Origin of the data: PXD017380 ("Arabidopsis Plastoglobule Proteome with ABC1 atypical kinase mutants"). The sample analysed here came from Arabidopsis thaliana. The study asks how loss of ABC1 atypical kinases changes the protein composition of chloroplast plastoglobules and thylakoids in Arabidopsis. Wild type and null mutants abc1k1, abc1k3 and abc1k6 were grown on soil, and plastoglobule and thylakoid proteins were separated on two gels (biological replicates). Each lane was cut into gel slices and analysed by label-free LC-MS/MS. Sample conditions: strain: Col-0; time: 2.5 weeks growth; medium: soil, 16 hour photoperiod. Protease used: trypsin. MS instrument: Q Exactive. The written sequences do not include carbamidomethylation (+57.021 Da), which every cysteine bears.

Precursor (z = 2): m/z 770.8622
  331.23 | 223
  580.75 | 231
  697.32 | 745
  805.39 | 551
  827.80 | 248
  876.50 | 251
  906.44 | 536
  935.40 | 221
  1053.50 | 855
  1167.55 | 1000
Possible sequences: unidentified
Observed mass: 1539.710 Da